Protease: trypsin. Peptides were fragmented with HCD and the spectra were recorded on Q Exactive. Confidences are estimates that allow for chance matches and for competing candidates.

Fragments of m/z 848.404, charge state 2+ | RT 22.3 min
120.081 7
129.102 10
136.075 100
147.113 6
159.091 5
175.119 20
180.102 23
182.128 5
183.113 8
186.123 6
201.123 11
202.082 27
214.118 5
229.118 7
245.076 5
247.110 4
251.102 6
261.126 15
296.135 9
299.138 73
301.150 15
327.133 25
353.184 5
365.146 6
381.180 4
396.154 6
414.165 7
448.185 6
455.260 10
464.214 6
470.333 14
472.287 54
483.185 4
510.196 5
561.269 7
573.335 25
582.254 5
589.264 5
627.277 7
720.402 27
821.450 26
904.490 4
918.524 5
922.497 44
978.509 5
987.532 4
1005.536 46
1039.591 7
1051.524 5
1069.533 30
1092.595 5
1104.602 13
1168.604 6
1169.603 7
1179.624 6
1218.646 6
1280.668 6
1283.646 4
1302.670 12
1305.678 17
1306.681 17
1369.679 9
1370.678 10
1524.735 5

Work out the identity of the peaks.
175.119 y(1)
472.287 y(4)
573.335 y(5)
720.402 y(6)
821.450 y(7)
922.497 y(8)
1069.533 y(9)
1168.604 y(10)
1369.679 y(12)
327.133 b(2)
414.165 b(3)
627.277 b(5)
455.260 y(4)-NH3
904.490 y(8)-H2O
1005.536 y(9)-CH4SO
1051.524 y(9)-H2O
1104.602 y(10)-CH4SO
1218.646 y(11)-CH4SO
1305.678 y(12)-CH4SO
396.154 b(3)-H2O
510.196 b(4)-H2O
299.138 a(2)
183.113 internal SL-H2O
186.123 internal NV-CO
201.123 internal SL
202.082 internal SN
214.118 internal NV
247.110 internal VM[Oxidation]
251.102 internal YS
301.150 internal SNV
365.146 internal YSN
448.185 internal SNVM[Oxidation]
464.214 internal YSNV
120.081 imm(F)
136.075 imm(Y)
1169.603 y(10) 13C
1306.681 y(12)-CH4SO 13C
1370.678 y(12) 13C

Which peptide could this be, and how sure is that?
YYSNVM[Oxidation]TTFTPSLR
Confidence: 99%

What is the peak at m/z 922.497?
The peak at m/z 922.497 is assigned to y(8), which represents the last 8 residues (TTFTPSLR), charge 1+.

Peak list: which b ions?
b2, b3 and b5.